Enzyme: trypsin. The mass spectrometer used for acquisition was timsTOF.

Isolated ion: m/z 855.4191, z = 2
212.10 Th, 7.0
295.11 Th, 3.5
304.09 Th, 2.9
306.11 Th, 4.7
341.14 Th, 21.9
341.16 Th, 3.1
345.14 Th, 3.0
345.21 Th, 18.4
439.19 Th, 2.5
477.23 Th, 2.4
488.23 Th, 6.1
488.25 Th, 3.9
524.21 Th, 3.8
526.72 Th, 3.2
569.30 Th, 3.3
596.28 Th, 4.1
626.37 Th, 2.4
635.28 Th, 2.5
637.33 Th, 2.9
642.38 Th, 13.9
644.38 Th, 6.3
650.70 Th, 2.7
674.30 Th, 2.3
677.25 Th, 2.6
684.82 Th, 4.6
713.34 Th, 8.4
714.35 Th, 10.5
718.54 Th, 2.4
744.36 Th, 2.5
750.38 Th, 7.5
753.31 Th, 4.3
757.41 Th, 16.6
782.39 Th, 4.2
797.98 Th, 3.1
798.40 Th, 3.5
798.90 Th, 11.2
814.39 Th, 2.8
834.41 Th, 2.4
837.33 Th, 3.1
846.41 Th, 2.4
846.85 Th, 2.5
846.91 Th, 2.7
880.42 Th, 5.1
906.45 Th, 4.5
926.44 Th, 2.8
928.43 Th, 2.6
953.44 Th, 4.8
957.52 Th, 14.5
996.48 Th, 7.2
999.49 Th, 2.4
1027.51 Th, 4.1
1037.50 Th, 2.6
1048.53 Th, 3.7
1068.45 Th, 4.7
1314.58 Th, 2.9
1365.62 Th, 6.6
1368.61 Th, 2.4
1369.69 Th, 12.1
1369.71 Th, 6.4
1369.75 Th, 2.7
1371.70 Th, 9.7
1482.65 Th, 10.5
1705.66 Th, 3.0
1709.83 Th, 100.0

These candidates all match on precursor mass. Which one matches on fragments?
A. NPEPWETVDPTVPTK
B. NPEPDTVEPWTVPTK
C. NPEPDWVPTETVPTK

NPEPWETVDPTVPTK, choice A. Matched b and y fragment ions: 12 for A, 7 for B and 6 for C.

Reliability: secure, 99%
Peak labels: 212.10 b2, 341.14 b3, 345.21 y3, 642.38 y6, 753.31 b6, 757.41 y7, 798.40 y14++, 837.33 b7-NH3, 846.41 p-H2O++, 846.91 p-NH3++, 953.44 b8, 957.52 y9, 1068.45 b9, 1365.62 b12, 1369.69 y12, 1709.83 p